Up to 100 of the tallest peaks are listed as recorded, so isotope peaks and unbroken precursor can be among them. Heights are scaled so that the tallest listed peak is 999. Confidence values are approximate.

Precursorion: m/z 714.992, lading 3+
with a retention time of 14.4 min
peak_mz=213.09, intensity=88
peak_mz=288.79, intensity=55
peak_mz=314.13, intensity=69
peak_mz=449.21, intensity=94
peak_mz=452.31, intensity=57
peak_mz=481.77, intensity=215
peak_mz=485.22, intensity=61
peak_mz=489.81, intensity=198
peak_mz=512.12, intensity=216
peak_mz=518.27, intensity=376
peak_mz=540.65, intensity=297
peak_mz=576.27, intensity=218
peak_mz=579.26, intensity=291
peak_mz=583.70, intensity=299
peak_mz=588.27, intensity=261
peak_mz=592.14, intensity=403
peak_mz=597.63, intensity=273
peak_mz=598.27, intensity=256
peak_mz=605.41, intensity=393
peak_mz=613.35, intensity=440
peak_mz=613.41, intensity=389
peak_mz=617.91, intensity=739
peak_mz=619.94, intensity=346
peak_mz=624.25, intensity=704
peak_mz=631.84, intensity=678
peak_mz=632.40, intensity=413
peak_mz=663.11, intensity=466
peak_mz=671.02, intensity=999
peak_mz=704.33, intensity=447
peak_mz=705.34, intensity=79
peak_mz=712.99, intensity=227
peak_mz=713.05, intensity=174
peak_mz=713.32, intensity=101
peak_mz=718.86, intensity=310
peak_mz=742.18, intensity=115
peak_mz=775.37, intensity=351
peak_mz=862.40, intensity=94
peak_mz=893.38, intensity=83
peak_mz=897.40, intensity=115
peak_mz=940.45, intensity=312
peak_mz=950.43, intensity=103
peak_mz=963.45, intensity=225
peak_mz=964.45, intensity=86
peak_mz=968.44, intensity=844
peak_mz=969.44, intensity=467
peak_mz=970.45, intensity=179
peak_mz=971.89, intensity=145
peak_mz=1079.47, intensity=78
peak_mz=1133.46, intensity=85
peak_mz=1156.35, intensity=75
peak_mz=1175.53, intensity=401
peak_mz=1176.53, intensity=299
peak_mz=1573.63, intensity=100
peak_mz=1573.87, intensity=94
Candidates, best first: {"EEERAPQGAPDTSAADTQNR": "fairly confident"}
Modifications: none
Elemental formula: C84H135N29O37
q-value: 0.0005
Annotation: 518.27: y4+ | 704.33: y6+ | 775.37: y7+ | 862.40: y8+ | 963.45: y9+ | 1175.53: y11+ | 588.27: y11++ | 897.40: b8+ | 449.21: b8++ | 968.44: b9+ | 579.26: y11-H2O++ | 950.43: b9-H2O+ | 940.45: a9+ | 314.13: int(PDT) | 705.34: y6+ isotope | 964.45: y9+ isotope | 969.44: b9+ isotope | 970.45: b9+ 2nd isotope | 1176.53: y11+ isotope

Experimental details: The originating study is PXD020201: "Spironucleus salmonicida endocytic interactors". Sample source (organism): Spironucleus salmonicida. Sample conditions: extract: native anti-HA co-immunoprecipitation eluate. Digestion: trypsin. The spectra were recorded on Orbitrap Fusion Lumos.